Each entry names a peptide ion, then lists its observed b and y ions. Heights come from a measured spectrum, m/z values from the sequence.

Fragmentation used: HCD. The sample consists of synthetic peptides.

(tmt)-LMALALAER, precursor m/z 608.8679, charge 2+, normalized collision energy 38
175.119	100	y1
343.254	47	b1
375.199	8	y3
474.295	25	b2
545.332	42	b3
559.320	11	y5
658.416	53	b4
672.404	6	y6
729.453	97	b5
743.441	26	y7
842.537	43	b6
874.482	52	y8
913.574	19	b7
1042.617	16	b8

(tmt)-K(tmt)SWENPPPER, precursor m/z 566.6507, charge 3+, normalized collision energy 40
175.119	54	y1
249.637	4	y4²⁺
294.218	6	b1²⁺
298.164	5	y5²⁺
304.162	1	y2
337.734	12	b2²⁺
401.214	10	y3
430.773	16	b3²⁺
495.295	48	b4²⁺
498.267	25	y4
552.316	100	b5²⁺
587.428	5	b1
595.320	53	y5
600.843	12	b6²⁺
649.369	2	b7²⁺
674.460	3	b2
709.363	17	y6
762.417	6	b9²⁺
838.405	8	y7
860.539	2	b3
989.582	4	b4
1024.485	4	y8
1103.625	11	b5
1111.517	10	y9

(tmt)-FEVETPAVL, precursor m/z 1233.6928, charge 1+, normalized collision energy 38
231.170	5	y2
377.239	27	b1
506.281	100	b2
605.350	44	b3
734.392	73	b4
835.440	24	b5
932.493	6	b6
1003.530	5	b7

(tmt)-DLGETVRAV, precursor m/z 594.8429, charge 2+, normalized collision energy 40
118.086	13	y1
189.123	18	y2
345.197	80	b1
444.293	11	y4
458.281	25	b2
500.785	52	b7²⁺
515.303	33	b3
536.303	8	b8²⁺
644.345	74	b4
674.383	7	y6
731.405	23	y7
745.393	83	b5
844.489	100	y8